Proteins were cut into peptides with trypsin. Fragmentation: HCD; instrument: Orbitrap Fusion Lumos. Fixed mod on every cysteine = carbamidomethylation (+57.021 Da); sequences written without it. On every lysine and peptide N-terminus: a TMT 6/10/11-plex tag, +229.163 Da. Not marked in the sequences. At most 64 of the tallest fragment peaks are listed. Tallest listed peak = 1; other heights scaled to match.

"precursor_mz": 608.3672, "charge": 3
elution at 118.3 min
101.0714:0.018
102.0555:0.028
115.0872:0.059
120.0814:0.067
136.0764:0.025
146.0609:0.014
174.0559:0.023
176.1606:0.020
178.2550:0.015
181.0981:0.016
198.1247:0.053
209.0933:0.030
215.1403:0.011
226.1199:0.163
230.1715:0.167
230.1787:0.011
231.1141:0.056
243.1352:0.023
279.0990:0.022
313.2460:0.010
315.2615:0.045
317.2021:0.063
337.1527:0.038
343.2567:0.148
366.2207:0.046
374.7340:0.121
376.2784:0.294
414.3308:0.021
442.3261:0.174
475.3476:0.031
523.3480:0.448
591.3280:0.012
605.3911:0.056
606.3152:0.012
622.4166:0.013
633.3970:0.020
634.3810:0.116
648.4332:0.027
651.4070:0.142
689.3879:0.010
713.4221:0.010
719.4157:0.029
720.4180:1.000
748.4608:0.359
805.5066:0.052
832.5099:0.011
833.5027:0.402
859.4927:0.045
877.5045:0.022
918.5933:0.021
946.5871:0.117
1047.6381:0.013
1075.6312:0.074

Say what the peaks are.
101.0714  Imm-Q
102.0555  Imm-E
120.0814  Imm-F
136.0764  Imm-Y
198.1247  internal PQ-CO
215.1403  internal LE-CO
226.1199  internal PQ
230.1715  intact tag
243.1352  internal LE
279.0990  internal YD
315.2615  a1
343.2567  b1
366.2207  y4-NH3^2
374.7340  y4^2
376.2784  y1
414.3308  a2
442.3261  b2
523.3480  y2
605.3911  b3
633.3970  y3-H2O
634.3810  y3-NH3
651.4070  y3
720.4180  b4
748.4608  y4
805.5066  a5
833.5027  b5
859.4927  y5-H2O
877.5045  y5
918.5933  a6
946.5871  b6
1047.6381  a7
1075.6312  b7

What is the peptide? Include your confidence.
LVYDILEPQFK
Match probability: 99%
Other possibilities: n/a

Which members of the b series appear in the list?
b1, b2, b3, b4, b5, b6 and b7.

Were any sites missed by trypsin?
Missed cleavages: none.

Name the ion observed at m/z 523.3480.
The identity of the m/z 523.3480 peak is y2: the last 2 residues (FK), charge 1+.

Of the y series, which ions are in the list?
y1, y2, y3, y4 and y5.